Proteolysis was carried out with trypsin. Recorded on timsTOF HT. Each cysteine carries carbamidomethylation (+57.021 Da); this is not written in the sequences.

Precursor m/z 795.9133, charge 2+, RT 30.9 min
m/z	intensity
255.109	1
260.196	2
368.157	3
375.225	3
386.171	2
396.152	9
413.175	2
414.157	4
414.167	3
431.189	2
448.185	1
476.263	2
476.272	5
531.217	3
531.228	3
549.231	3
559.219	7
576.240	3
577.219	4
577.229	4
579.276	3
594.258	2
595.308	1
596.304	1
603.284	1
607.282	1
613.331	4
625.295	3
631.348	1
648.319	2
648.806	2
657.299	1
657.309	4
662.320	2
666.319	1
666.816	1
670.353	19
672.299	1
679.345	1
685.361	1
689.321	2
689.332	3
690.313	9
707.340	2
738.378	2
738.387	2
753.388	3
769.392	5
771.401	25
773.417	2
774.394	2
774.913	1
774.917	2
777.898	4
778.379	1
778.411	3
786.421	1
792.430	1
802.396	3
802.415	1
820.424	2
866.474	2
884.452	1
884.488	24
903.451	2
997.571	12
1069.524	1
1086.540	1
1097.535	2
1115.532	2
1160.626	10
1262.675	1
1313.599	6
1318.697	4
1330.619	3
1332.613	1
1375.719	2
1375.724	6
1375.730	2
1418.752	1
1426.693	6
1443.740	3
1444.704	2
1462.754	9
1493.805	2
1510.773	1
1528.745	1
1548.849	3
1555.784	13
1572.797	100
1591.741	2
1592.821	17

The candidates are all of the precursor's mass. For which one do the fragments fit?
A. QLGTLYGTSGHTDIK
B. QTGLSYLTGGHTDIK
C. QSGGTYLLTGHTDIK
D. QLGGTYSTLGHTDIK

Candidate C: QSGGTYLLTGHTDIK.

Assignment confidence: 0.99
Assigned peaks: b3-H2O+ 255.109, y2+ 260.196, y3+ 375.225, b5-H2O+ 413.175, b5-NH3+ 414.157, b5+ 431.189, y4+ 476.272, b6-H2O+ 576.240, b6-NH3+ 577.229, b6+ 594.258, y5-NH3+ 596.304, y5+ 613.331, y11++ 631.348, b13-H2O++ 657.309, b13++ 666.319, b13++ isotope 666.816, y6+ 670.353, a7+ 679.345, b7-H2O+ 689.321, b7-NH3+ 690.313, b7+ 707.340, y7-H2O+ 753.388, y7+ 771.401, a8+ 792.430, b8-H2O+ 802.415, b8+ 820.424, y8-H2O+ 866.474, y8+ 884.488, b9-H2O+ 903.451, y9+ 997.571, b11-H2O+ 1097.535, b11+ 1115.532, y10+ 1160.626, b13-H2O+ 1313.599, y12+ 1318.697, y13+ 1375.724, b14-H2O+ 1426.693, b14+ 1444.704, y14+ 1462.754